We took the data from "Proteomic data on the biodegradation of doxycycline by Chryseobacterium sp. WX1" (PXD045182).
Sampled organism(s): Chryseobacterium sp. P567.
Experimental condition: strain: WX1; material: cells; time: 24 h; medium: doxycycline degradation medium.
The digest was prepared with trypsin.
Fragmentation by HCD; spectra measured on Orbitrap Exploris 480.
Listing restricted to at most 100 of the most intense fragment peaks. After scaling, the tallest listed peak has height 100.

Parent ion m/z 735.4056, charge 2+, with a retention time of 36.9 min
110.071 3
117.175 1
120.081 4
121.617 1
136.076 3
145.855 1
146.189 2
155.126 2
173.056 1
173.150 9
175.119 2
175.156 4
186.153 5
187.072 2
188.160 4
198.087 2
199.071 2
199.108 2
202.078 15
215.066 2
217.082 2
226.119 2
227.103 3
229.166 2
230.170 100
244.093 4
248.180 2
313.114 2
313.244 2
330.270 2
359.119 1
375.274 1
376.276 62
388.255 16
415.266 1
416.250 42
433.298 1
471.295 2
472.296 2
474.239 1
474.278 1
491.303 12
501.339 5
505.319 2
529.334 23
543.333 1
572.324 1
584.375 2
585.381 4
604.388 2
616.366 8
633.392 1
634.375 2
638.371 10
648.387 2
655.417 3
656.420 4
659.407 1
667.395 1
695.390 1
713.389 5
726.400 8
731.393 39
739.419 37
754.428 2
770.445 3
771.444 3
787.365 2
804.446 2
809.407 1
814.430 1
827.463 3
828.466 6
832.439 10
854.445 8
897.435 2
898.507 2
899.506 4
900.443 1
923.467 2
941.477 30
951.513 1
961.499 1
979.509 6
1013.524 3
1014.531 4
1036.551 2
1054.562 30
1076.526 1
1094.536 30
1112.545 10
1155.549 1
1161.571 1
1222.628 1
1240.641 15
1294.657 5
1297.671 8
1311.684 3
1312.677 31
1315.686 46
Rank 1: [+229.1629]-WLSDTFDK[+229.1629], confident
Mods: a TMT 6/10/11-plex tag on the N-terminus and a TMT 6/10/11-plex tag on K8
Calculated mass: 1468.7968 Da
Matched intensity: 64%
Backbone bonds with an ion: 7 of 7
Neutral mass: 1468.797 Da
Labelled peaks: {"imm. F": 120.081, "DT-18 internal": 199.071, "DT internal": 217.082, "intact tag": 230.170, "y1": 376.276, "a1": 388.255, "b1": 416.250, "y2-17": 474.278, "y2": 491.303, "a2": 501.339, "b2": 529.334, "b3": 616.366, "y3": 638.371, "b4-18": 713.389, "precursor-18^2": 726.400, "b4": 731.393, "y4": 739.419, "a5": 804.446, "b5-18": 814.430, "b5": 832.439, "y5": 854.445, "y6-18": 923.467, "y6": 941.477, "a6": 951.513, "b6-18": 961.499, "b6": 979.509, "y7-18": 1036.551, "y7": 1054.562, "b7-18": 1076.526, "b7": 1094.536}